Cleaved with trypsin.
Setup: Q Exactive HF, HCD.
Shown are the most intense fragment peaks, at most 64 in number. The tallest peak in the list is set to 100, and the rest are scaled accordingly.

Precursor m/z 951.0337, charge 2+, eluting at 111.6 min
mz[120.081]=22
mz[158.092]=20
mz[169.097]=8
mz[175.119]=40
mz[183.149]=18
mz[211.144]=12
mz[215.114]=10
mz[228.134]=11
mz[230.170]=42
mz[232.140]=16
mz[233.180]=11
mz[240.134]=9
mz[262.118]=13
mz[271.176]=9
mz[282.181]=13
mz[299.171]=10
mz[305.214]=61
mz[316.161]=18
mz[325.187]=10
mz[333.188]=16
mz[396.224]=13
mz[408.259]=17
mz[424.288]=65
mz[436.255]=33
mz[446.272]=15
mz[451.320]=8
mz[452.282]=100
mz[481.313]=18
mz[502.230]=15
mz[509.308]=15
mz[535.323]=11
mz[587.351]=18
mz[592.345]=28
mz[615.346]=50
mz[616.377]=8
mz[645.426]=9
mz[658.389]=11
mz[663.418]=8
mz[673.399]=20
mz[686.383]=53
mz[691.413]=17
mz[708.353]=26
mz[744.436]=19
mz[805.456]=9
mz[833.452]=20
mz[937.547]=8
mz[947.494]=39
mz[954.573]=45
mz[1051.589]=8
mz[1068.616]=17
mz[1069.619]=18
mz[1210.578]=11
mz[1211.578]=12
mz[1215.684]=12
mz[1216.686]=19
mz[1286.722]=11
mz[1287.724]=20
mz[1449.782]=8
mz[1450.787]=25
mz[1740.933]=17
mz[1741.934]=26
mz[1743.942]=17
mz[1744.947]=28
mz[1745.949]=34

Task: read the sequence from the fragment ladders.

The precursor sits at m/z 951.0337 with charge 2+, so the neutral mass is 1900.053 Da.

In the y series, reading runs from the C-terminus and begins at water plus a proton (19.018):
y1 175.119: +156.101 = R
y2 232.140: +57.021 = G
y3 333.188: +101.048 = T
y4 446.272: +113.084 = L/I
y6 616.377: +170.105 = a gap (could be A + V, or G + L/I, in either order)
y7 673.399: +57.022 = G
y8 744.436: +71.037 = A
y10 954.573: +210.137 = a gap (could be L/I + P, in either order)
y11 1068.616: +114.043 = N
y12 1215.684: +147.068 = F
y13 1286.722: +71.038 = A
y14 1449.782: +163.060 = Y
Remaining mass between the last y ion and MH+: 451.28 = F with the terminal +304.21

b ladder, read from the N-terminal end, beginning with a proton (1.007):
b1 452.282: +451.275 = F with the terminal +304.21
b2 615.346: +163.064 = Y
b3 686.383: +71.037 = A
b4 833.452: +147.069 = F
b5 947.494: +114.042 = N

Together the steps give [+304.2071]-FYAFN[210.137]AG[170.105]LTGR, with each open stretch written as its mass. Leu and Ile weigh the same, so both are written L.

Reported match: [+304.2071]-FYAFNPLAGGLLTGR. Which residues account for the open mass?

PL weighs 210.137, for the gap of 210.137.
GL weighs 170.106, for the gap of 170.105.
Whole peptide: calculated 1900.053 Da, measured 1900.053.

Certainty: confident
Peaks accounted for:
| m/z | ion |
|---|---|
| 175.119 | y_1 |
| 232.140 | y_2 |
| 333.188 | y_3 |
| 446.272 | y_4 |
| 616.377 | y_6 |
| 673.399 | y_7 |
| 744.436 | y_8 |
| 954.573 | y_10 |
| 1068.616 | y_11 |
| 1215.684 | y_12 |
| 1286.722 | y_13 |
| 1449.782 | y_14 |
| 452.282 | b_1 |
| 615.346 | b_2 |
| 686.383 | b_3 |
| 833.452 | b_4 |
| 947.494 | b_5 |
| 158.092 | y_1-NH3 |
| 215.114 | y_2-NH3 |
| 316.161 | y_3-NH3 |
| 937.547 | y_10-NH3 |
| 1051.589 | y_11-NH3 |
| 424.288 | a_1 |
| 587.351 | a_2 |
| 658.389 | a_3 |
| 805.456 | a_4 |
| 183.149 | int(PL-CO) |
| 211.144 | int(PL) |
| 228.134 | int(GGL) |
| 262.118 | int(FN) |
| 282.181 | int(PLA) |
| 299.171 | int(LAGG) |
| 325.187 | int(NPL) |
| 396.224 | int(NPLA) |
| 509.308 | int(PLAGGL) |
| 120.081 | Imm-F |
| 305.214 | whole tag |
| 1069.619 | y_11 iso1 |